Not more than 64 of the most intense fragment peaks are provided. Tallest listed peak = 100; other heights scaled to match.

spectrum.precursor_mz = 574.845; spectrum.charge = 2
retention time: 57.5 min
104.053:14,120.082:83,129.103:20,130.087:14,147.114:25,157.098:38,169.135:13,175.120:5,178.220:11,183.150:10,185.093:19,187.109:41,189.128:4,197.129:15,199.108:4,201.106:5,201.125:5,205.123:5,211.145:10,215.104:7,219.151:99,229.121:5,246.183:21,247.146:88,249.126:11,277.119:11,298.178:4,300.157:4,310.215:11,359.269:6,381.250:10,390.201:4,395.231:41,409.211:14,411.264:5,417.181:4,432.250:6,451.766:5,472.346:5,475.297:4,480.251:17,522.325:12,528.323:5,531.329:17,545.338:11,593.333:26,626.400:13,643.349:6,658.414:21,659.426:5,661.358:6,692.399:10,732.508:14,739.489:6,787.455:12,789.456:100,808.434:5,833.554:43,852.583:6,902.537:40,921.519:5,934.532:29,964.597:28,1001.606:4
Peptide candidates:
  SPMTFLLLVK, secure
Calculated monoisotopic mass: 1147.6675 Da | Share of listed intensity explained: 32% | Bonds covered: 7 of 9 | Residues the ladder does not order: F5-L7
Ion assignments: 104.05 -> Imm-M | 120.08 -> Imm-F | 129.10 -> y1-H2O | 130.09 -> y1-NH3 | 147.11 -> y1 | 157.10 -> a2 | 185.09 -> b2 | 246.18 -> y2 | 359.27 -> y3 | 417.18 -> b4 | 475.30 -> internal TFLL | 522.33 -> y9-H2O 2+ | 531.33 -> y9 2+ | 732.51 -> y6 | 833.55 -> y7 | 964.60 -> y8

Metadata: Instrument: Orbitrap Fusion ETD, HCD. Source: synthetic peptides.